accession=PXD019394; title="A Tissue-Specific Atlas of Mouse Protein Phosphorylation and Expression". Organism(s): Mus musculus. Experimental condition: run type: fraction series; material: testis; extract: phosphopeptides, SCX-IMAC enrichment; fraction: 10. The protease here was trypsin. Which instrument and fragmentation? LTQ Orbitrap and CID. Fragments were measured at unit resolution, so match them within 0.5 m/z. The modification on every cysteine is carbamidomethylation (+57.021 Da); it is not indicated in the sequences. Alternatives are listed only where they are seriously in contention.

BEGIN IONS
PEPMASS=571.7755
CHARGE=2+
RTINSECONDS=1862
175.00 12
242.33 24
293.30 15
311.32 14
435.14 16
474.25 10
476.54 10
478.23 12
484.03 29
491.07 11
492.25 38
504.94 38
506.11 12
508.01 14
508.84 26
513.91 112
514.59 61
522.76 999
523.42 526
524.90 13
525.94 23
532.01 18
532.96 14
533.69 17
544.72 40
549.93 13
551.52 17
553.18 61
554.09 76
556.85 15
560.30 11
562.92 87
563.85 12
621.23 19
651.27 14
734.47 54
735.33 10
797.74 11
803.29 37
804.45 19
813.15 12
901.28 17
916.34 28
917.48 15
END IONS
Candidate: KLS(+79.97)LESTER
Estimated confidence: firm
Mods: phosphorylation on S3
Precursor error: -1.4 ppm
Share of listed intensity explained: 53%
Bonds covered: 3 of 8
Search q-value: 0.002
Protein match: Lethal(3)malignant brain tumor-like protein 4 (L3mbtl4, B1B1A0)
Position in protein: 9-17
Organism: Mus musculus
Stretches of unproven order: K1-L2, L4-E5, S6-R9
Peaks accounted for: 242.33: b2; 311.32: b3-H3PO4; 492.25: y4; 522.76: parent-H3PO4^2; 553.18: b5-H3PO4; 562.92: parent-H2O^2; 734.47: y6; 735.33: y6 isotope; 803.29: y7-H3PO4; 804.45: y7-H3PO4 isotope; 916.34: y8-H3PO4; 917.48: y8-H3PO4 isotope